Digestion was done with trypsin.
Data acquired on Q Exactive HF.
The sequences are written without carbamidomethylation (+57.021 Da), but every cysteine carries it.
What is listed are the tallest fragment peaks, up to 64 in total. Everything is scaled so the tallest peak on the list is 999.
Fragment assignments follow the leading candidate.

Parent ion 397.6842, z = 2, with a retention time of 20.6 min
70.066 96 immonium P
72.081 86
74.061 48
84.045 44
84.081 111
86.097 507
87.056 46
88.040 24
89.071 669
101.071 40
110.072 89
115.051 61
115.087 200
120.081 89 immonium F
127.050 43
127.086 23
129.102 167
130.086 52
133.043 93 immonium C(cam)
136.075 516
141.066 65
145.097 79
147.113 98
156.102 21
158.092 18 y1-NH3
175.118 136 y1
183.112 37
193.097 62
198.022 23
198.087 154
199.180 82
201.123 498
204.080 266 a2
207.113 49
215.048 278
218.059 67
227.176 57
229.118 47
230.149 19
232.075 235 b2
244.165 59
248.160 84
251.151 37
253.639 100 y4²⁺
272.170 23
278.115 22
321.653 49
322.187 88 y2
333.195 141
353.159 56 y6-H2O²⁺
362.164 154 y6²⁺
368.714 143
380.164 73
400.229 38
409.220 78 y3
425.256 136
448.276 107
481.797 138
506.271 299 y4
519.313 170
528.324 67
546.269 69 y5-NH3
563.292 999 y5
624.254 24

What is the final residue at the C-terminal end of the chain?
R (arginine).

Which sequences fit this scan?
ACGPSFR
Match confidence: 99%

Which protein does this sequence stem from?
Uncharacterized protein (A0A7M7TCT7), residues 653 to 659.

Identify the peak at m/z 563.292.
The ion observed at m/z 563.292 is y5. It represents the last 5 residues (GPSFR), charge 1+.

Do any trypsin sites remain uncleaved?
There are none.